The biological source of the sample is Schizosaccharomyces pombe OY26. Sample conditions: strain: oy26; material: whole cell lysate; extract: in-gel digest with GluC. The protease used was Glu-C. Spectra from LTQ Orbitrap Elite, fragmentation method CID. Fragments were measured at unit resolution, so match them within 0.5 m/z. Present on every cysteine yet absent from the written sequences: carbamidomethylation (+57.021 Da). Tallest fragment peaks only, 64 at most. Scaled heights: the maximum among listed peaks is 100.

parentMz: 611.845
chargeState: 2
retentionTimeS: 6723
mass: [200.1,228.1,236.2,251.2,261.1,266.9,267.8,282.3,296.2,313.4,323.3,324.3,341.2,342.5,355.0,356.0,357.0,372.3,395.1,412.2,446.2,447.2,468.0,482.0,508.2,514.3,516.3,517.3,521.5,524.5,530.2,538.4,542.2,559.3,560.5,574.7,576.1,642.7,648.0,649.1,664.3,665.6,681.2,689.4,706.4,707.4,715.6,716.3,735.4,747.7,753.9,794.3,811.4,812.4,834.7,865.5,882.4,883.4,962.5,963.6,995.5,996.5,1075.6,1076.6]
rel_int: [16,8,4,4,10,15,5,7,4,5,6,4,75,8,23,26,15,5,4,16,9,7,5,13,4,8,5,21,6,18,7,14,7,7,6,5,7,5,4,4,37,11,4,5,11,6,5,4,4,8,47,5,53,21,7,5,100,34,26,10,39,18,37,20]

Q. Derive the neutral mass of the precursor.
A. 1221.675 Da, the result of (m/z minus 1.00728) times 2.

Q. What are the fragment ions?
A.
| m/z | ion |
|---|---|
| 261.1 | y2 +LE |
| 517.3 | y4 +KQ |
| 664.3 | y5 +F |
| 811.4 | y6 +F |
| 882.4 | y7 +A |
| 995.5 | y8 +I |
| 228.1 | b2 +NL |
| 341.2 | b3 +I |
| 412.2 | b4 +A |
| 559.3 | b5 +F |
| 706.4 | b6 +F |
| 962.5 | b8 +KQ |
| 482.0 | b8²⁺ |
| 1075.6 | b9 +L |
| 538.4 | b9²⁺ |
| 794.3 | y6-NH3 |
| 323.3 | b3-H2O |
| 395.1 | b4-NH3 |
| 542.2 | b5-NH3 |
| 689.4 | b6-NH3 |
| 200.1 | a2 |
| 707.4 | b6+i |
| 812.4 | y6+i |
| 883.4 | y7+i |
| 963.6 | b8+i |
| 996.5 | y8+i |
| 1076.6 | b9+i |

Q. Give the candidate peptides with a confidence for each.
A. NLIAFFKQLE
Est. probability: 0.99
Next best: none in contention

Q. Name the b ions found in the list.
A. b2, b3, b4, b5, b6, b8 and b9.

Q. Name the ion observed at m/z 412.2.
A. The signal at m/z 412.2 is annotated b4: the first 4 residues (NLIA), charge 1+.

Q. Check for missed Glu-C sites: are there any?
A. Zero missed sites.

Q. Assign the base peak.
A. m/z 882.4 is due to y7, that is, the last 7 residues (AFFKQLE), charge 1+.